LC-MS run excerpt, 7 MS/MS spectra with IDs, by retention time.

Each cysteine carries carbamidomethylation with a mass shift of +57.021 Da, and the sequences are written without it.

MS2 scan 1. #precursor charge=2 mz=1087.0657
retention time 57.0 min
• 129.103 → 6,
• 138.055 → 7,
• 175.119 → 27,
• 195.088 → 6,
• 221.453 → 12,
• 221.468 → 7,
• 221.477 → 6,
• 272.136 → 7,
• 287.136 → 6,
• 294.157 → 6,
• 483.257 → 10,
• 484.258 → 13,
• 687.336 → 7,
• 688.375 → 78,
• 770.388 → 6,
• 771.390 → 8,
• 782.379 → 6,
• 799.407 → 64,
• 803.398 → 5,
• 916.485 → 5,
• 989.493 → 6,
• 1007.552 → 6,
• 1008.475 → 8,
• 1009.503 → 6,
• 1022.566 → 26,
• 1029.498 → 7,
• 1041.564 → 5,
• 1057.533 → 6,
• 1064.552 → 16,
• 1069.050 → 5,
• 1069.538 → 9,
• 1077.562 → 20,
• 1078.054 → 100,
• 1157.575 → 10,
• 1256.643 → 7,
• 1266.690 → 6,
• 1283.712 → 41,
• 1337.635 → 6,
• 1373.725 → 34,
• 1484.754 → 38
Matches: {"RLTQNADCVVVLDNTALNR picked at isotope +1": "high"}
Peak annotations: 175.119 (y1 +R); 688.375 (y6); 803.398 (y7 +D); 916.485 (y8 +L); 1373.725 (y12); 799.407 (b7); 1157.575 (b10 +CVV); 1256.643 (b11 +V); 1484.754 (b13 +LD); 272.136 (y2-NH3); 771.390 (y14-H2O 2+); 782.379 (b7-NH3); 1077.562 (prec-H2O 2+); 1078.054 (prec-NH3 2+); 287.136 (int NTA)

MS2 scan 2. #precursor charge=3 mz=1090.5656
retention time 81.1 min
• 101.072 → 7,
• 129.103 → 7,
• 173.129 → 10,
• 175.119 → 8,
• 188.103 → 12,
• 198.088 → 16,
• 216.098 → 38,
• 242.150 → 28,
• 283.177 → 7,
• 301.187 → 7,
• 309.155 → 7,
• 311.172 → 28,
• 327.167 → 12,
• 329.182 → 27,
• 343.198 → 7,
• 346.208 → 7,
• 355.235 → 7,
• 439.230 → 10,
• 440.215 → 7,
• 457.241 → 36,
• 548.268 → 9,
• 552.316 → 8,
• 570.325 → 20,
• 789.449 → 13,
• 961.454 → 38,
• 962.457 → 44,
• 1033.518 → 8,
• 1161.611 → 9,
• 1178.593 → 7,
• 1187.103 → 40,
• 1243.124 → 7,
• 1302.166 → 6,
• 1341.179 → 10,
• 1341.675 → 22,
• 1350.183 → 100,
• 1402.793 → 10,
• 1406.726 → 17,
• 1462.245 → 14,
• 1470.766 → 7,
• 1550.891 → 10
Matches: {"NTIQLPTQPLNSEEWDKLKEDLKENTGK picked at isotope +1": "high"}
Peak annotations: 548.268 (y5); 789.449 (y7 +LK); 1033.518 (y9 +ED); 1161.611 (y10 +K); 1402.793 (y12 +KL); 1187.103 (y20 2+); 1350.183 (y23 2+ +PTQ); 1406.726 (y24 2+ +L); 1470.766 (y25 2+ +Q); 216.098 (b2 +NT); 329.182 (b3 +I); 457.241 (b4 +Q); 570.325 (b5 +L); 129.103 (y1-H2O); 1178.593 (y20-NH3 2+); 1341.179 (y23-H2O 2+); 1341.675 (y23-NH3 2+); 1462.245 (y25-NH3 2+); 198.088 (b2-H2O); 311.172 (b3-H2O); 439.230 (b4-H2O); 440.215 (b4-NH3); 552.316 (b5-H2O); 188.103 (a2); 301.187 (a3); 242.150 (int IQ); 309.155 (int PTQ-H2O); 327.167 (int PTQ); 343.198 (int TIQ); 355.235 (int IQL); 101.072 (Imm-Q)

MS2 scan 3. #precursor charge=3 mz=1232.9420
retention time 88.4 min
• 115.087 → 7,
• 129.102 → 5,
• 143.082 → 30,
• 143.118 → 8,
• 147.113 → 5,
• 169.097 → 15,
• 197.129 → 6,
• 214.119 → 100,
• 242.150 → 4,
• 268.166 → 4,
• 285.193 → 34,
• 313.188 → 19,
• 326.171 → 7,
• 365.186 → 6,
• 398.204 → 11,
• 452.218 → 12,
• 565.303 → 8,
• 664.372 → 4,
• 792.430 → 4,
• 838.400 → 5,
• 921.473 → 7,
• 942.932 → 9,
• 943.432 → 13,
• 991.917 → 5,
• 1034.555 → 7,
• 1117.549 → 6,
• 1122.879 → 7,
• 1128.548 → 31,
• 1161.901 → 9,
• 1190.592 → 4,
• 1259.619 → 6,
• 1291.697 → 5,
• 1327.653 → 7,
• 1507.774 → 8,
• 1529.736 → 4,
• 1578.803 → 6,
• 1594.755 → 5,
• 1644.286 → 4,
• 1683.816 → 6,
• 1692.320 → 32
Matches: {"AAAVPVEFQEHHLSEVQNMASEEKLEQVLSSMK picked at isotope +1": "high"}
Peak annotations: 147.113 (y1 +K); 365.186 (y3 +SM); 452.218 (y4 +S); 565.303 (y5 +L); 664.372 (y6 +V); 792.430 (y7 +Q); 921.473 (y8 +E); 1034.555 (y9 +L); 1291.697 (y11 +EK); 1507.774 (y13 +SE); 1578.803 (y14 +A); 1190.592 (y21 2+); 1327.653 (y23 2+ +HH); 1529.736 (y26 2+ +FQE); 1692.320 (y29 2+ +PVE); 143.082 (b2 +AA); 214.119 (b3 +A); 313.188 (b4 +V); 129.102 (y1-H2O); 1683.816 (y29-NH3 2+); 115.087 (a2); 285.193 (a4); 197.129 (int VP); 242.150 (int AAV); 268.166 (int AVP); 326.171 (int PVE)

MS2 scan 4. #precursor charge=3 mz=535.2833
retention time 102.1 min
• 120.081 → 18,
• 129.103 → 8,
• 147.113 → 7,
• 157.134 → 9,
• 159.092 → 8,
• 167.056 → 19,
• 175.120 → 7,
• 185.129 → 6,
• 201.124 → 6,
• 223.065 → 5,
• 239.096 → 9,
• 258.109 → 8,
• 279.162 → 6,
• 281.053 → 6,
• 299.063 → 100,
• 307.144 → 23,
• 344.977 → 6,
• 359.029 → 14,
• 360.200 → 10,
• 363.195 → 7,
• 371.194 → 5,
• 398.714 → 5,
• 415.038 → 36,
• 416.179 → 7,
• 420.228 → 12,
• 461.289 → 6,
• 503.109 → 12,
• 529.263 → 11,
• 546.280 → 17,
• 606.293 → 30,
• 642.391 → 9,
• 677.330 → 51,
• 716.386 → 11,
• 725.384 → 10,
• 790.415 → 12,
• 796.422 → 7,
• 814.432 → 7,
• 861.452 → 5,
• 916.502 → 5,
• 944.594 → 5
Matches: {"(+43.01)-EKDILTAIAADLCK": "very high"}
Peak annotations: 147.113 (y1 +K); 307.144 (y2 +C); 420.228 (y3 +L); 606.293 (y5 +AD); 677.330 (y6 +A); 790.415 (y7 +I); 861.452 (y8 +A); 416.179 (b3 +(+43.01)-EKD); 529.263 (b4 +I); 814.432 (b7 +LTA); 129.103 (y1-H2O); 725.384 (b6-H2O); 363.195 (b6-H2O 2+); 796.422 (b7-H2O); 398.714 (b7-H2O 2+); 258.109 (int AAD); 371.194 (int IAAD)

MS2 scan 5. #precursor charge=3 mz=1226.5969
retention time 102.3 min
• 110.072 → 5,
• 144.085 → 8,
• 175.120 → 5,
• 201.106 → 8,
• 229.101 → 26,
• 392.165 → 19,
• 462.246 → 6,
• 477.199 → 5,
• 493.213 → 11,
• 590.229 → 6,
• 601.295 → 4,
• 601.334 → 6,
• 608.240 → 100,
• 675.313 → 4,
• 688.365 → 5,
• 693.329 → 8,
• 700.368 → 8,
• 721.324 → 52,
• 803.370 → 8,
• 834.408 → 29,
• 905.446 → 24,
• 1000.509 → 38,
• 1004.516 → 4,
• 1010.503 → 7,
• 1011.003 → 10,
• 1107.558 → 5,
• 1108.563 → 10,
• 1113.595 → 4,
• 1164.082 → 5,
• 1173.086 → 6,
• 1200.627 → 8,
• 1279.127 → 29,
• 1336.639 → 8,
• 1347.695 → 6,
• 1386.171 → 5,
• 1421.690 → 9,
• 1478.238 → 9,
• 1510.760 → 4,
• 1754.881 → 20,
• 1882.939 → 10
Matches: {"(+42.01)-MGYTDILAVDPDEPVHGAPFYFSLPNTSPEISR": "high"}
Peak annotations: 175.120 (y1 +R); 601.334 (y5); 688.365 (y6 +S); 1000.509 (y9 +PNT); 1113.595 (y10 +L); 1200.627 (y11 +S); 1347.695 (y12 +F); 1510.760 (y13 +Y); 1754.881 (y15 +PF); 1882.939 (y17 +GA); 1010.503 (y18 2+ +H); 1108.563 (y20 2+ +PV); 1173.086 (y21 2+ +E); 1279.127 (y23 2+ +PD); 1336.639 (y24 2+ +D); 1386.171 (y25 2+ +V); 1421.690 (y26 2+ +A); 1478.238 (y27 2+ +L); 1164.082 (y21-H2O 2+); 462.246 (int PVHGA); 675.313 (int PDEPVH); 110.072 (Imm-H); 1011.003 (y18 2+ isotope)

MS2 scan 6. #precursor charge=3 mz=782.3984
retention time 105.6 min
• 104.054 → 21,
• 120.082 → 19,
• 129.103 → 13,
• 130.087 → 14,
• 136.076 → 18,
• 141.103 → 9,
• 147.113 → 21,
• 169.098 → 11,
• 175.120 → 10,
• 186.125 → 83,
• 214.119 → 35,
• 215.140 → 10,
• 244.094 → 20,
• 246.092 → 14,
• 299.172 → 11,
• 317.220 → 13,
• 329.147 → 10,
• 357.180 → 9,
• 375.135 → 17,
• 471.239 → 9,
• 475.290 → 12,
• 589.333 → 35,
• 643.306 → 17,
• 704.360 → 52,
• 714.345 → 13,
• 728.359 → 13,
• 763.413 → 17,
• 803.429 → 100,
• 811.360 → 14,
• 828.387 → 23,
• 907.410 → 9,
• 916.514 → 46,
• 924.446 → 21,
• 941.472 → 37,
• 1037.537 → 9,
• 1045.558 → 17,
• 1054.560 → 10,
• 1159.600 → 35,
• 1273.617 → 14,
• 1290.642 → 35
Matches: {"NVDSNLANLIMNEIVDNGTAVK picked at isotope +1": "high"}
Peak annotations: 147.113 (y1 +K); 317.220 (y3 +AV); 475.290 (y5 +GT); 589.333 (y6 +N); 704.360 (y7 +D); 803.429 (y8 +V); 916.514 (y9 +I); 1045.558 (y10 +E); 1159.600 (y11 +N); 1290.642 (y12 +M); 214.119 (b2 +NV); 329.147 (b3 +D); 643.306 (b6 +SNL); 714.345 (b7 +A); 828.387 (b8 +N); 941.472 (b9 +L); 1054.560 (b10 +I); 129.103 (y1-H2O); 130.087 (y1-NH3); 1273.617 (y12-NH3); 811.360 (b8-NH3); 924.446 (b9-NH3); 1037.537 (b10-NH3); 186.125 (a2); 244.094 (int NE); 246.092 (int MN); 299.172 (int NLA); 357.180 (int NEI); 375.135 (int MNE); 104.054 (Imm-M)

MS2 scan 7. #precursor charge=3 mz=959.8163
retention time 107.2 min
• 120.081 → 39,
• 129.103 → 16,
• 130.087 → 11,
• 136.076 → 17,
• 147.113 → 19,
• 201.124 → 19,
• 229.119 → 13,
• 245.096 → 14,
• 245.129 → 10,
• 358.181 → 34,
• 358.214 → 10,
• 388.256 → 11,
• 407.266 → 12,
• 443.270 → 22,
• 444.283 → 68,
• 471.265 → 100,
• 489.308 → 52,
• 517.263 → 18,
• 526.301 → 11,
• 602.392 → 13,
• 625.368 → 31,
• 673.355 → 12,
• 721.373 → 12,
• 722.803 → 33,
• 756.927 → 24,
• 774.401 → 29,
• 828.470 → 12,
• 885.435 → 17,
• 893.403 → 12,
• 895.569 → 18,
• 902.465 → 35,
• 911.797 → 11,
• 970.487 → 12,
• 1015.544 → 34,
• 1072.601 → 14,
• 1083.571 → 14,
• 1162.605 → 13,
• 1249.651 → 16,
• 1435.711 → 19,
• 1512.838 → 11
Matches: {"LGGGQLVSEELMNLGESFIQTNDPSLK picked at isotope +1": "high"}
Peak annotations: 147.113 (y1 +K); 444.283 (y4 +PSL); 673.355 (y6 +ND); 774.401 (y7 +T); 902.465 (y8 +Q); 1015.544 (y9 +I); 1162.605 (y10 +F); 1249.651 (y11 +S); 1435.711 (y13 +GE); 526.301 (b6); 625.368 (b7 +V); 970.487 (b10 +SEE); 1083.571 (b11 +L); 129.103 (y1-H2O); 130.087 (y1-NH3); 885.435 (y8-NH3); 201.124 (int SL); 120.081 (Imm-F)

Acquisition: Sample species: Homo sapiens. The sample: material: bladder tissue; method: LC-MS/MS, Q Exactive HF. Enzyme: trypsin. Frag. method: HCD.